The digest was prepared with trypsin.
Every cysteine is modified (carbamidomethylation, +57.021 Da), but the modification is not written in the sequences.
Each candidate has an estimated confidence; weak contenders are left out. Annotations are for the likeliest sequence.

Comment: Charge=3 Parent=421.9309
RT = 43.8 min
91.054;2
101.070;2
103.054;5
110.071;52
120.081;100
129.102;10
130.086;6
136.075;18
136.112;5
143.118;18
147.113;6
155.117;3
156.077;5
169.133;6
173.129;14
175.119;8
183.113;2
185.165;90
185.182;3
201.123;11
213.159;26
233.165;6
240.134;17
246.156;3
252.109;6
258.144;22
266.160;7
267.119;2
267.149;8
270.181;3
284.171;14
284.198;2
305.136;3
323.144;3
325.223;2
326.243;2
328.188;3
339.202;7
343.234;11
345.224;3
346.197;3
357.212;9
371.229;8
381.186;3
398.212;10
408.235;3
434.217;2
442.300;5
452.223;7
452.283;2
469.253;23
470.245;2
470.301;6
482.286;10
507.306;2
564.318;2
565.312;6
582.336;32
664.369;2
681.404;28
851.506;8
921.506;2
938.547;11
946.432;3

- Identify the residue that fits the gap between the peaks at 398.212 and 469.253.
  The gap is 71.041, which matches alanine (A), residue mass 71.037.

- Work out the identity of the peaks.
  110.071: Imm-H | 129.102: y1-H2O+ | 130.086: y1-NH3+ | 147.113: y1+ | 173.129: int. LS-CO | 183.113: int. LS-H2O | 185.165: a2+ | 201.123: int. LS | 213.159: b2+ | 240.134: int. LSG-H2O | 252.109: int. NH | 258.144: int. LSG | 266.160: y2-H2O+ | 267.149: y2-NH3+ | 270.181: int. GIV | 284.171: y2+ | 284.198: int. VLA | 323.144: int. ANH | 326.243: b3+ | 357.212: int. VLSG | 371.229: int. LSGI | 381.186: y3-NH3+ | 398.212: y3+ | 442.300: a5+ | 452.223: y4-NH3+ | 452.283: b5-H2O+ | 469.253: y4+ | 470.301: b5+ | 565.312: y5-NH3+ | 582.336: y5+ | 664.369: y6-NH3+ | 681.404: y6+ | 851.506: y8+ | 921.506: y9-NH3+ | 938.547: y9+

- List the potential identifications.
  1. IVLSGIVLANHK | very high

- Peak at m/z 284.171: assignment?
  The ion observed at m/z 284.171 is y2+. It represents the last 2 residues (HK), charge 1+.

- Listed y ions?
  y1, y2, y3, y4, y5, y6, y8 and y9.

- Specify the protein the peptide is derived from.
  Replicative DNA helicase DnaB (dnaB, O25916, Helicobacter pylori), residues 16 to 27.